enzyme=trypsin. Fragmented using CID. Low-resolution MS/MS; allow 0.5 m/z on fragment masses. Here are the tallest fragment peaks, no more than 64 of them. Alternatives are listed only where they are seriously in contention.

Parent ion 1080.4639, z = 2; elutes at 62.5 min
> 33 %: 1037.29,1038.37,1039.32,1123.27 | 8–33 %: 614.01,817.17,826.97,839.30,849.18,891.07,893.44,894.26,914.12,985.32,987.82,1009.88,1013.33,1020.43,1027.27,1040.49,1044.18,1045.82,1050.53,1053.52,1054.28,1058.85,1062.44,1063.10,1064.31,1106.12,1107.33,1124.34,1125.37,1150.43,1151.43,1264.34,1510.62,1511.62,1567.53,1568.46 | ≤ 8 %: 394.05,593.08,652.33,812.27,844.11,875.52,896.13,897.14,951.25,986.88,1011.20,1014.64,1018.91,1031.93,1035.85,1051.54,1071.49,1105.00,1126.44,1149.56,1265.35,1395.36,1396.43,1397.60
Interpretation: ADFC(+57.02)VGDMNLPTGPAGYSC(+57.02)K, probability 99%
PTMs: carbamidomethylation on C4 and carbamidomethylation on C19
Precursor mass error: +0.5 ppm
Share of listed intensity explained: 45%
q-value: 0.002
Termini: one end was not made by the enzyme
Peak labels: 394.05 [y3] | 593.08 [b5] | 614.01 [y5] | 839.30 [y8] | 896.13 [b8] | 914.12 [y17(2+)] | 1035.85 [y19-18(2+)] | 1037.29 [y10] | 1038.37 [y10 iso1] | 1071.49 [p-18(2+)] | 1123.27 [b10] | 1124.34 [b10 iso1] | 1150.43 [y11] | 1264.34 [y12] | 1265.35 [y12 iso1] | 1395.36 [y13] | 1396.43 [y13 iso1] | 1510.62 [y14] | 1511.62 [y14 iso1] | 1567.53 [y15] | 1568.46 [y15 iso1]